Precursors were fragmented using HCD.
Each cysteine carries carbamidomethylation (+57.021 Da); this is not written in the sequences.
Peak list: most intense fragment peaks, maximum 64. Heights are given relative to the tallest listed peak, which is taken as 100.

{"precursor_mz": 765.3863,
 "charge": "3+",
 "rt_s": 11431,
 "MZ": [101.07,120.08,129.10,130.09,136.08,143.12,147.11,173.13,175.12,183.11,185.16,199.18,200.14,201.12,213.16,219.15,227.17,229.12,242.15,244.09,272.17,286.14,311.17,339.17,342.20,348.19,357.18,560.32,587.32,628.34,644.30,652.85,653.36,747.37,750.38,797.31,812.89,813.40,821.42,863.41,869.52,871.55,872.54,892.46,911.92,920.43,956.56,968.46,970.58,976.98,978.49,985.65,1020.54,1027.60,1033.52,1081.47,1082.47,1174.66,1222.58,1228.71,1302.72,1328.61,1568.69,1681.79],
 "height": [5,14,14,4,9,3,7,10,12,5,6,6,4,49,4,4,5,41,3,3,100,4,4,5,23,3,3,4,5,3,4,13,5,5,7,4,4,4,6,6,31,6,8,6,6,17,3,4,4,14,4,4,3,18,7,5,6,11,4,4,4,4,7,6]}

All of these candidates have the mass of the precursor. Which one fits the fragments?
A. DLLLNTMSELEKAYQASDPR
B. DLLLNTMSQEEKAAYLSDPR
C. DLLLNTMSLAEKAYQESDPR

Result: B, DLLLNTMSQEEKAAYLSDPR. How many b and y ions match? 10 for A, 15 for B and 11 for C.

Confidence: 99%
Identified fragments:
272.17	y2
201.12	a2
229.12	b2
342.20	b3
920.43	y16 2+
976.98	y17 2+
175.12	y1
136.08	Imm-Y
1033.52	y18 2+
750.38	y6
821.42	y7
199.18	int(LL-CO)
863.41	y15 2+
911.92	y16-NH3 2+
892.46	y8
101.07	Imm-Q
747.37	y13 2+
227.17	int(LL)
587.32	y5
653.36	b6-NH3
812.89	y14 2+
200.14	int(KA)
968.46	y17-NH3 2+
348.19	int(AYL)
1020.54	y9